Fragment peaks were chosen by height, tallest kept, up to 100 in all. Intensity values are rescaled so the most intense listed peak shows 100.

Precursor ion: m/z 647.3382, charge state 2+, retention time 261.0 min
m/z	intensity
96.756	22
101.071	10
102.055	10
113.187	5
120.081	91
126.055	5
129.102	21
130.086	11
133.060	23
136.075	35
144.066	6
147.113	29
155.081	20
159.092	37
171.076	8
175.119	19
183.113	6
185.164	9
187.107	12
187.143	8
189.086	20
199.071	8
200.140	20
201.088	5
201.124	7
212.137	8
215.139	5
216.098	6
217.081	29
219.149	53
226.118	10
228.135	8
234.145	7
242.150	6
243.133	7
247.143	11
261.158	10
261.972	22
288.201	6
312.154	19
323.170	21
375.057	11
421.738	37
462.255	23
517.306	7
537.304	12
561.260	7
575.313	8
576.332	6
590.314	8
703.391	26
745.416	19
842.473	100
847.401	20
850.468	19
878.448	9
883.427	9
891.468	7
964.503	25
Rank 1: DTLNFIQSLDK (confident)
Modifications: none; Formula: C57H92N14O20; Calculated mass: 1292.6612 Da; Explained intensity: 33%; Protein: Uncharacterized protein (TRIADDRAFT_56846, B3RWR1); Protein positions: 219-229; Neutral mass: 1292.662 Da; Order not fixed by the main ion series: D1-T2, S8-D10
Fragment matches:
147.113,y(1)
462.255,y(4)
590.314,y(5)
703.391,y(6)
850.468,y(7)
964.503,y(8)
217.081,b(2)
129.102,y(1)-H2O
130.086,y(1)-NH3
199.071,b(2)-H2O
312.154,b(3)-H2O
189.086,a(2)
101.071,Imm-Q
120.081,Imm-F

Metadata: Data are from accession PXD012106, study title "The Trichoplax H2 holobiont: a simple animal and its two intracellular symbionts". The biological source of the sample is Trichoplax sp. H2. Sample conditions: material: whole animals. Proteins were proteolysed with trypsin. Which instrument and fragmentation? Q Exactive and HCD.